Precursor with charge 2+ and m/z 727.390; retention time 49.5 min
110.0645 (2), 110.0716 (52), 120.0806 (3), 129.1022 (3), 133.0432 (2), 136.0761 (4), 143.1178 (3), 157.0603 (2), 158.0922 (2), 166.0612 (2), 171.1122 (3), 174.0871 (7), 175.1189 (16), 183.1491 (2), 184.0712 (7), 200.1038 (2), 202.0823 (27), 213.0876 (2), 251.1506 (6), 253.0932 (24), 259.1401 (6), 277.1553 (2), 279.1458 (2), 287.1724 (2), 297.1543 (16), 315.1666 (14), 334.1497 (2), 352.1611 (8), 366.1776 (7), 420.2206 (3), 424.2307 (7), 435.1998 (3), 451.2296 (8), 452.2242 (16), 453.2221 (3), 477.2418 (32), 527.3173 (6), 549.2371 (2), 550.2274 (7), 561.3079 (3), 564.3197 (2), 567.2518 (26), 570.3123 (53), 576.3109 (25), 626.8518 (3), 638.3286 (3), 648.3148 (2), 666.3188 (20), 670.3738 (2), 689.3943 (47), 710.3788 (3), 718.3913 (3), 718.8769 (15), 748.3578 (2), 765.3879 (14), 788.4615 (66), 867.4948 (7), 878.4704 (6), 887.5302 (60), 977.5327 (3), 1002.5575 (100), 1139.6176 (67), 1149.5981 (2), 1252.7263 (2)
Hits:
- NSIHDVVLVGGSTR: almost certain, 99%
Molecular formula: C61H104N20O21 | Intensity explained: 93% | Cleavages seen: 11 of 13 | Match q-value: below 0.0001 | Order not fixed by the main ion series: G11-T13
Assigned peaks: 175.12 y1+, 420.22 y4+, 477.24 y5+, 576.31 y6+, 689.39 y7+, 788.46 y8+, 887.53 y9+, 1002.56 y10+, 1139.62 y11+, 570.31 y11++, 626.85 y12++, 670.37 y13++, 202.08 b2+, 315.17 b3+, 452.22 b4+, 567.25 b5+, 666.32 b6+, 765.39 b7+, 878.47 b8+, 977.53 b9+, 158.09 y1-NH3+, 259.14 y2-NH3+, 561.31 y11-H2O++, 184.07 b2-H2O+, 297.15 b3-H2O+, 435.20 b4-NH3+, 549.24 b5-H2O+, 550.23 b5-NH3+, 648.31 b6-H2O+, 748.36 b7-NH3+, 174.09 a2+, 287.17 a3+, 424.23 a4+, 638.33 a6+, 718.39 prec-H2O++, 718.88 prec-NH3++, 251.15 IH internal, 253.09 HD internal, 352.16 HDV internal, 366.18 IHD internal, 451.23 HDVV internal, 110.07 H immonium

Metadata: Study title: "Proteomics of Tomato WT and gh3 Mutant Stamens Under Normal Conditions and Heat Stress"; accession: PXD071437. In terms of species, the sample is from Solanum lycopersicum. Experimental condition: strain: Micro-Tom; material: stamens from 10 mm floral buds. Protein cleavage by trypsin. Instrument used: Q Exactive.